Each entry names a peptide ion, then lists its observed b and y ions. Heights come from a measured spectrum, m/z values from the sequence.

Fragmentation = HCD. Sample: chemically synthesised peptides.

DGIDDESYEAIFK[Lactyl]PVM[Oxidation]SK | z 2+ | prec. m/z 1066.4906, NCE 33
577.301[100] = y5
381.180[26] = y3
777.417[22] = y6
924.486[21] = y7
286.140[11] = b3
234.145[11] = y2
147.113[10] = y1
1108.607[10] = y9
1037.570[9] = y8
401.167[8] = b4
480.249[8] = y4
1237.650[7] = y10
1024.374[5] = b9
516.194[5] = b5

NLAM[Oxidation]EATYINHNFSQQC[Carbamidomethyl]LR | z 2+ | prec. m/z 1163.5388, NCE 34
228.134[100] = b2
299.171[89] = b3
175.119[63] = y1
1189.553[39] = y9
446.207[28] = b4
910.398[19] = b8

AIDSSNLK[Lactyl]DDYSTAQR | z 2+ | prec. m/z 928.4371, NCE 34
175.119[100] = y1
955.412[72] = y8
725.358[56] = y6
1155.528[45] = y9
841.381[38] = b15++
840.385[35] = y7
475.262[28] = y4
300.155[25] = b3
185.128[20] = b2
303.178[18] = y2
562.294[18] = y5

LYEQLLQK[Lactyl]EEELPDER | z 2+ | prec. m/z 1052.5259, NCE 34
304.162[100] = y2
516.241[67] = y4
175.119[54] = y1
1457.712[44] = y11
629.325[35] = y5
1344.628[35] = y10
1216.569[34] = y9
1016.453[23] = y8
277.155[20] = b2
887.411[15] = y7
534.256[14] = b4
758.368[13] = y6
647.340[13] = b5
1570.796[9] = y12
406.197[9] = b3

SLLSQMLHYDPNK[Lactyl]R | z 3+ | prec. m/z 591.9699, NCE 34
586.331[100] = y4
1001.480[46] = y7
201.123[43] = b2
864.421[37] = y6
787.393[35] = y12++
730.851[31] = y11++
501.244[22] = y7++
701.358[19] = y5
1114.564[15] = y8
175.119[11] = y1
557.786[9] = y8++
1245.604[7] = y9
623.306[5] = y9++
314.207[3] = b3
687.335[3] = y10++
375.235[2] = y2
489.278[2] = y3
700.337[1] = b12++
401.239[1] = b4

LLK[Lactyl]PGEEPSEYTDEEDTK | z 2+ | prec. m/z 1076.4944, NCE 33
1313.538[100] = y11
427.292[100] = b3
1725.697[83] = y15
863.352[61] = y15++
837.347[36] = y7
227.175[28] = b2
248.160[25] = y2
1000.411[23] = y8
963.410[18] = y16++
147.113[15] = y1
363.187[15] = y3
492.230[14] = y4
1628.645[14] = y14
1442.581[13] = y12

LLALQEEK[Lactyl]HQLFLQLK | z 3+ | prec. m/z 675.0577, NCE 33
227.175[100] = b2
898.999[69] = y14++
147.113[58] = y1
298.213[41] = b3
1026.609[39] = y8
260.197[36] = y2
863.480[33] = y13++
806.938[25] = y12++
648.408[23] = y5
761.492[22] = y6
501.340[21] = y4
388.255[17] = y3
889.551[16] = y7
742.909[15] = y11++
1484.811[13] = y11
613.866[12] = y9++
955.541[11] = y15++
1355.768[11] = y10
678.388[9] = y10++
513.808[9] = y8++
1226.726[9] = y9
1612.869[7] = y12
411.297[6] = b4

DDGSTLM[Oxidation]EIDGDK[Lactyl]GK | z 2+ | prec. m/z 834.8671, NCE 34
147.113[100] = y1
404.250[86] = y3
576.299[82] = y5
1193.572[49] = y10
691.326[45] = y6
691.329[45] = y12++
288.083[41] = b3
804.410[40] = y7
589.246[36] = b6
204.134[28] = y2